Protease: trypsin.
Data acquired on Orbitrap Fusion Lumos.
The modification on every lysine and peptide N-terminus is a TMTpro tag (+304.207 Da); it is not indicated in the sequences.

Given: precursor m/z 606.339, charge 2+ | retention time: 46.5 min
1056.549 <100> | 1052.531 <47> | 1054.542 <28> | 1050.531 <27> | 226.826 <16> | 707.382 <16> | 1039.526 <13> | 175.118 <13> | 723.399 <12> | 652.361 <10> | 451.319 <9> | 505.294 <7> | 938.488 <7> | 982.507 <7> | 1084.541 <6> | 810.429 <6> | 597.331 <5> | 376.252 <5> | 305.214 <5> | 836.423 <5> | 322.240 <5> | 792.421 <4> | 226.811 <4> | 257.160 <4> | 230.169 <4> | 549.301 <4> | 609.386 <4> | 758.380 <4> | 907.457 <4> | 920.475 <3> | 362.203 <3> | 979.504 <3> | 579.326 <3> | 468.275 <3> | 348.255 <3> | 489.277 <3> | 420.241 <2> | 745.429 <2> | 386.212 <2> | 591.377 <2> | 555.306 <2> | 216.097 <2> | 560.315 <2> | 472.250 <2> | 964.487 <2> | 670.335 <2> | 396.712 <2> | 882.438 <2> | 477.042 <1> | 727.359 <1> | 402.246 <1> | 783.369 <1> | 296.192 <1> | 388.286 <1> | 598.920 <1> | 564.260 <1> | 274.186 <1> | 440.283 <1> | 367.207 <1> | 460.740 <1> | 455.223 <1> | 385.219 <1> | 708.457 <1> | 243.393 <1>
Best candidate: AEFASQVR
P(correct): 99%
Mods: only the fixed ones
Elemental formula: C47[13C]7H87N13[15N]2O16
Matched intensity: 26%
Bond coverage: 7 of 7
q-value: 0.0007
Observed mass: 1210.663 Da
Stretches of unproven order: none
Marked peaks: y6 707.38 | y1 175.12 | b4 723.40 | b3 652.36 | b2 505.29 | b6 938.49 | b5 810.43 | p-18^2+ 597.33 | b1 376.25 | tag ion 305.21 | y7 836.42 | b5-18 792.42 | y2-17 257.16 | b6-18 920.48 | a1 348.26 | y4 489.28 | y5 560.32 | y4-17 472.25 | y3 402.25 | y2 274.19 | y3-17 385.22